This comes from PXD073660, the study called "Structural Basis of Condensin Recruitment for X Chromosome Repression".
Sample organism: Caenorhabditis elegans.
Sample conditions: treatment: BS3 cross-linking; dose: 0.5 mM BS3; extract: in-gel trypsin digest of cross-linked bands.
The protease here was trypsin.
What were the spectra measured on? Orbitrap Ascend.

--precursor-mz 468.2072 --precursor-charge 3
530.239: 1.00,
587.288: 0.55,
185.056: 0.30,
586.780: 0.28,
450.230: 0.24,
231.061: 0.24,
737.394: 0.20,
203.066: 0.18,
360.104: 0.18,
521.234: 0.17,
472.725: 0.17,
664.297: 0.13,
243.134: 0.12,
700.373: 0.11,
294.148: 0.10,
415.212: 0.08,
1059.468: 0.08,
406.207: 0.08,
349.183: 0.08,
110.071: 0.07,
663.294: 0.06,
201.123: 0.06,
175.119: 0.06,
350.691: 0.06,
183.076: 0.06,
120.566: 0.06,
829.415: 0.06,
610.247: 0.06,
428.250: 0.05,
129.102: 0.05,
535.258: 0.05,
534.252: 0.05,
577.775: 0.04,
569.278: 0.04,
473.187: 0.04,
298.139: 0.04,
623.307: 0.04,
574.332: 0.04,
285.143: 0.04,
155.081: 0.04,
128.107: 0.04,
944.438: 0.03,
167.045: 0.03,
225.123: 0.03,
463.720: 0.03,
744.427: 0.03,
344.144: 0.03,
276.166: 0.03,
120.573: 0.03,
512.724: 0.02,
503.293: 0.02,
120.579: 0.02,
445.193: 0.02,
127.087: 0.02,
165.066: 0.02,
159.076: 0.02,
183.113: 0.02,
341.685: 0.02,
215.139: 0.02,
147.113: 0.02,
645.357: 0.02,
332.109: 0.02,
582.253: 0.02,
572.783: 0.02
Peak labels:
530.239 y_9^2
587.288 y_5
586.780 y_10^2
450.230 y_4
231.061 b_2
203.066 a_2
360.104 internal N(deam)DE
521.234 y_9-H2O^2
472.725 y_8^2
243.134 internal EI
700.373 y_6
294.148 y_5^2
415.212 y_7^2
1059.468 y_9
406.207 y_7-H2O^2
349.183 y_3
110.071 H immonium
175.119 y_1
350.691 y_6^2
829.415 y_7
577.775 y_10-H2O^2
569.278 y_5-H2O
473.187 internal IN(deam)DE
285.143 y_5-H2O^2
944.438 y_8
225.123 internal EI-H2O
463.720 y_8-H2O^2
344.144 b_3
341.685 y_6-H2O^2
215.139 internal EI-CO
Best match: DDIN(deam)DEIHTSSR (firm, 99%)
Backbone bonds with an ion: 9 of 11
Taxon: Caenorhabditis elegans
Neutral mass: 1401.600 Da